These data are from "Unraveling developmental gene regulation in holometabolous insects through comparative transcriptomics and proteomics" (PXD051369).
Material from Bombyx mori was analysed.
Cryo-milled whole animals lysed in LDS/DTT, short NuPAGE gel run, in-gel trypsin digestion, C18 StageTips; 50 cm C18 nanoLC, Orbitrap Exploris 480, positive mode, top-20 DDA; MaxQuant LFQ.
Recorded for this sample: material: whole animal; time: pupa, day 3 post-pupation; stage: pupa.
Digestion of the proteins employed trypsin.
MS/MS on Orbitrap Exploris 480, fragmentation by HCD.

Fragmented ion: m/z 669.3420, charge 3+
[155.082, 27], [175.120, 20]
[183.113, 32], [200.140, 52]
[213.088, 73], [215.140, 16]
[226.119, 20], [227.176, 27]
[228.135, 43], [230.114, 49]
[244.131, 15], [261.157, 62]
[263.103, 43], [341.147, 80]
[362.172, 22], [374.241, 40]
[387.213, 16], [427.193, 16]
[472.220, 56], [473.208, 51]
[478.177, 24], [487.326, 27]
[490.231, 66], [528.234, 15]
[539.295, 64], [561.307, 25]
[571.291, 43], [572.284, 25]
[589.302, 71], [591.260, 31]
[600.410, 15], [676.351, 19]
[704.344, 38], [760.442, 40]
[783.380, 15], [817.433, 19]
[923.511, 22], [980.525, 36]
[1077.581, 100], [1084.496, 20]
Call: QVFDVPDQPGYC(+57.02)LLLNK (99%)
Formula: C91H140N22O27S
Monoisotopic mass: 2004.9979 Da
Precursor error: +3.1 ppm
Share of listed intensity explained: 82%
Order not fixed by the main ion series: Q1-V2, F3-D4, P6-Q8, N16-K17
Explained peaks: 155.082 is internal-PG, 200.140 is a2, 213.088 is internal-PD, 226.119 is internal-QP, 227.176 is internal-LL, 228.135 is b2, 244.131 is y2-17, 261.157 is y2, 263.103 is internal-FD, 341.147 is internal-PDQ, 362.172 is internal-VFD, 374.241 is y3, 472.220 is b4-18, 473.208 is b4-17, 478.177 is internal-PGYC(+57.02), 487.326 is y4, 490.231 is b4, 539.295 is y9^2+, 561.307 is a5, 571.291 is b5-18, 589.302 is b5, 591.260 is internal-PGYC(+57.02)L, 600.410 is y5, 704.344 is internal-PGYC(+57.02)LL, 760.442 is y6, 923.511 is y7, 980.525 is y8, 1077.581 is y9